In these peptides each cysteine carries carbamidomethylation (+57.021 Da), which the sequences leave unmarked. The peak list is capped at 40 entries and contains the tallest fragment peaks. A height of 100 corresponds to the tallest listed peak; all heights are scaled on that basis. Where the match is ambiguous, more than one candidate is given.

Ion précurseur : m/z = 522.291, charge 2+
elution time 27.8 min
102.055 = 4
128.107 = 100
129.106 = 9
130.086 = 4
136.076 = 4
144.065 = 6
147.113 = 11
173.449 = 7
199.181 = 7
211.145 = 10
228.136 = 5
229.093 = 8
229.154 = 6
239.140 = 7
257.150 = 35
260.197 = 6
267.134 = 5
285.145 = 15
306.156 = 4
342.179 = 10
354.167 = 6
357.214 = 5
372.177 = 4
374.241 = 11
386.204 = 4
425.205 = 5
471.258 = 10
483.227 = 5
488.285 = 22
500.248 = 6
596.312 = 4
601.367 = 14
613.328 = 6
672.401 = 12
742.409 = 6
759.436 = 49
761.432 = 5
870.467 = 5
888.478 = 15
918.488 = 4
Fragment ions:
mz,ion
147.113,y1
260.197,y2
374.241,y3
488.285,y4
601.367,y5
672.401,y6
759.436,y7
888.478,y8
285.145,b2
372.177,b3
130.086,y1-NH3
357.214,y3-NH3
471.258,y4-NH3
742.409,y7-NH3
870.467,y8-H2O
267.134,b2-H2O
354.167,b3-H2O
425.205,b4-H2O
128.107,a1
257.150,a2
228.136,internal IN
229.093,internal NN
342.179,internal INN
386.204,internal SAIN
102.055,immonium E
Candidate peptides:
#1 [+42.0106]-LESAINNLK | fairly high
Mods: acetylation on the N-terminus | Calculated monoisotopic mass: 1042.5659 Da | Cleavages seen: 8 of 8 | Source protein: Phosphoglycerate kinase (pgk, Q8RFN7) | Taxon: Fusobacterium nucleatum | Precursor neutral mass: 1042.567 Da | Residues the ladder does not order: none

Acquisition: Organism: Fusobacterium nucleatum subsp. nucleatum ATCC 23726. The sample: strain: ATCC 23726. Digestion: trypsin. Acquired on Orbitrap Fusion with HCD.